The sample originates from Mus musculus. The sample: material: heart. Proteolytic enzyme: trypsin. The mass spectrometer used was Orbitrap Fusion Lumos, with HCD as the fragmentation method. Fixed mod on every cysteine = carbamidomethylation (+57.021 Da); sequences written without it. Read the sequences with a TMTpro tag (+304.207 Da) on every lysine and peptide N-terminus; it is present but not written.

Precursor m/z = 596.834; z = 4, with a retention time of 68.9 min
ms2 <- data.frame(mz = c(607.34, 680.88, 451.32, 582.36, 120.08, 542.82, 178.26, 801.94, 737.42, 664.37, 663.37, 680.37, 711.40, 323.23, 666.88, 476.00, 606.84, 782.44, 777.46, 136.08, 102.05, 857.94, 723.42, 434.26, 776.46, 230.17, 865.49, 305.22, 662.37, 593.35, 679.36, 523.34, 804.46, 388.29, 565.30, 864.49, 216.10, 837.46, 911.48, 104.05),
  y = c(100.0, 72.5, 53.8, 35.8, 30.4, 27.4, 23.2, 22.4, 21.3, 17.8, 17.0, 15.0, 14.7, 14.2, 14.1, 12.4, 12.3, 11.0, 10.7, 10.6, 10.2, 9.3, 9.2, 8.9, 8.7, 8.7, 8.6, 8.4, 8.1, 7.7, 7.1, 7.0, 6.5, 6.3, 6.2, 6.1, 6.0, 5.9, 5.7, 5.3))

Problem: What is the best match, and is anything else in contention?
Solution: EMSKEFIEAEMK, very high, 99%

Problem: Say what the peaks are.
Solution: 607.34 is b5²⁺; 680.88 is b6²⁺; 451.32 is y1; 582.36 is y2; 120.08 is imm F; 542.82 is b4²⁺; 801.94 is b8²⁺; 737.42 is b7²⁺; 711.40 is y3; 782.44 is y4; 102.05 is imm E; 434.26 is b1; 305.22 is intact tag; 565.30 is b2; 837.46 is b9²⁺; 911.48 is y5; 104.05 is imm M

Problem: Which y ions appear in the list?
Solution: y1, y2, y3, y4 and y5.

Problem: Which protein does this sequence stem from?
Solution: NAD(P) transhydrogenase, mitochondrial (Nnt, Q61941), residues 291 to 302.

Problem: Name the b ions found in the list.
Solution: b1, b2, b4, b5, b6, b7, b8 and b9.